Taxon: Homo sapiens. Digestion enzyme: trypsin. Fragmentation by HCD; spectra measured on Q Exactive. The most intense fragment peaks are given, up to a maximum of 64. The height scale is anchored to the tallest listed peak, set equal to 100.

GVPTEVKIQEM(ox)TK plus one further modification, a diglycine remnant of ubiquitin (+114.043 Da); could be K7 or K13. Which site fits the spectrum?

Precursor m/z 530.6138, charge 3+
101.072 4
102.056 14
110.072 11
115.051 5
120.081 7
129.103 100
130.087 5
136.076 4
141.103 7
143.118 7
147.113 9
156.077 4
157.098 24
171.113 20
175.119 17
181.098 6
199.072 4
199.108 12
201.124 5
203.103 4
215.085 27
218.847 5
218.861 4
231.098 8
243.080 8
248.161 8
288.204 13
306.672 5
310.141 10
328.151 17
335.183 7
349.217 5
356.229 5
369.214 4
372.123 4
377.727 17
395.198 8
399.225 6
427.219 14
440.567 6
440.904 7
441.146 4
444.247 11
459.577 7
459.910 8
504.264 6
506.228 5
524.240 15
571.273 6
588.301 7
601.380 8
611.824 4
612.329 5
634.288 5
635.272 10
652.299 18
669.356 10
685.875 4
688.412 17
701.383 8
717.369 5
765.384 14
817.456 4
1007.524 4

The modification is assigned to K7: GVPTEVK(gg)IQEM(ox)TK. The fragment evidence, y4 at 524.240, y5 at 652.299 and y6 at 765.384, agrees with K7 but not with K13.

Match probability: 0.99
Ions assigned: 101.072 -> immonium Q | 102.056 -> immonium E | 129.103 -> a2 | 130.087 -> y1-NH3 | 147.113 -> y1 | 157.098 -> b2 | 248.161 -> y2 | 310.141 -> internal PTE-H2O | 328.151 -> internal PTE | 395.198 -> y3 | 427.219 -> internal VPTE | 504.264 -> y7++ | 506.228 -> y4-H2O | 524.240 -> y4 | 588.301 -> y5-CH4SO | 634.288 -> y5-H2O | 635.272 -> y5-NH3 | 652.299 -> y5 | 669.356 -> internal PTEVK(gg) | 701.383 -> y6-CH4SO | 717.369 -> y11++ | 765.384 -> y6 | 1007.524 -> y7